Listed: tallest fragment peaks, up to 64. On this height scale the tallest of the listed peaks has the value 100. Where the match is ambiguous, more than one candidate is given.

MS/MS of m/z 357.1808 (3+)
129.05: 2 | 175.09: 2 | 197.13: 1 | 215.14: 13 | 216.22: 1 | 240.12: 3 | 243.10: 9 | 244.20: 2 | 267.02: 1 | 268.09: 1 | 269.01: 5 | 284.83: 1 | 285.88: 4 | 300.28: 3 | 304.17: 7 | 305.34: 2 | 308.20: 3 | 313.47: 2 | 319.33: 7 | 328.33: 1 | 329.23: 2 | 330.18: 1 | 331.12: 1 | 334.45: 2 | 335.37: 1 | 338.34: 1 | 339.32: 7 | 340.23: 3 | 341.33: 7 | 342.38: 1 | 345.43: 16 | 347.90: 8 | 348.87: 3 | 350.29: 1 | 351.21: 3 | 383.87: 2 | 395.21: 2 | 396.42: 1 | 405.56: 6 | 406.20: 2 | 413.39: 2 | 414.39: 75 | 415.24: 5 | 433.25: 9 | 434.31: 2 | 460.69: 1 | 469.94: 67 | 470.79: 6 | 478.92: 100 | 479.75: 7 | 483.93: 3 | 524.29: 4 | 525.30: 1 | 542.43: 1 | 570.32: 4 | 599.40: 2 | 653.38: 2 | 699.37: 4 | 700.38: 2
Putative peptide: IEKEHEER
Match confidence: 99%
Modified residues: none; Elemental formula: C44H72N14O17; Calculated mass: 1068.5200 Da; Precursor error: +0.5 ppm; Bond coverage: 6 of 7; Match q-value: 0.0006; Taxon: Clostridioides difficile; Observed mass: 1068.521 Da; Order taken from the database: E7-R8
Matched peaks:
478.92: y7++
414.39: y6++
469.94: y7-H2O++
215.14: a2
433.25: y3
243.10: b2
319.33: b5++
304.17: y2
570.32: y4
699.37: y5
285.88: y4++
383.87: b6++
434.31: y3 isotope
700.38: y5 isotope

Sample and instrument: Derived from Clostridioides difficile 050-P50-2011. The sample: material: cells (cytoplasmic proteome); genotype: wild type; treatment: low iron; dose: 0.2 µM iron; time: exponential growth phase; medium: Clostridium difficile minimal medium (CDMM). Proteolysis was carried out with trypsin. MS2 spectra: CID, acquired on LTQ Orbitrap Elite. Expect fragment mass errors of up to 0.5 m/z.